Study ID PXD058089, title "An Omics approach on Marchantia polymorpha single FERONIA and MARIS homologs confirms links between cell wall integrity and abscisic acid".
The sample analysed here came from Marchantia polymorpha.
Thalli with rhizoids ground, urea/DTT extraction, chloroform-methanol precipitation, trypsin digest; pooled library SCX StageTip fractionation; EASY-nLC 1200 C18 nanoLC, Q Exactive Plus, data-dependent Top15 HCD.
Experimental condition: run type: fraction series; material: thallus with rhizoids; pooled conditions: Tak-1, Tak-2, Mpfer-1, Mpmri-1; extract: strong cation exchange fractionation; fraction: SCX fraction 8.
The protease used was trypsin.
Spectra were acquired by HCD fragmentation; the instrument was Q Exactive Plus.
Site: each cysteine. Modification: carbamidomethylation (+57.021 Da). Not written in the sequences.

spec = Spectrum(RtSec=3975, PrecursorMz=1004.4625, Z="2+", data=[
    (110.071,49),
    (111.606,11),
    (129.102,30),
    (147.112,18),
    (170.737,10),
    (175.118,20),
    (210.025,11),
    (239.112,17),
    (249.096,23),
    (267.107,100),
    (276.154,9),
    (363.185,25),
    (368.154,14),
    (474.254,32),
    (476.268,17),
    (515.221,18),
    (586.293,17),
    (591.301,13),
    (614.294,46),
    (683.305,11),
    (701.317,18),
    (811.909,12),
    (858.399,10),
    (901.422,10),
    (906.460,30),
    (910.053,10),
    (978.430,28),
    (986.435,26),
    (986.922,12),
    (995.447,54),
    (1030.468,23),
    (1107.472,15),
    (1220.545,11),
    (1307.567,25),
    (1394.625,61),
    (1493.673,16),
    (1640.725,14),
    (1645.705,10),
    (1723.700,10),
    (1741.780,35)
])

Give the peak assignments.
110.071 (imm. H) | 129.102 (y1-H2O) | 147.112 (y1) | 239.112 (a2) | 249.096 (b2-H2O) | 267.107 (b2) | 276.154 (y2) | 363.185 (y3) | 368.154 (b3) | 476.268 (y4) | 515.221 (b4) | 586.293 (a5) | 591.301 (y5) | 614.294 (b5) | 683.305 (b6-H2O) | 701.317 (b6) | 901.422 (b8) | 978.430 (y9) | 995.447 (precursor-H2O^2) | 1030.468 (b9) | 1107.472 (y10) | 1220.545 (y11) | 1307.567 (y12) | 1394.625 (y13) | 1493.673 (y14) | 1640.725 (y15) | 1645.705 (b15) | 1741.780 (y16)

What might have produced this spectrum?
HETFVSSLESGNEDLSEK [0.99]

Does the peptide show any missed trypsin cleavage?
Zero.

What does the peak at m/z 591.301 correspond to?
It is y5 at m/z 591.301: the last 5 residues (DLSEK), charge 1+.

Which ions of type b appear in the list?
b2, b3, b4, b5, b6, b8, b9 and b15.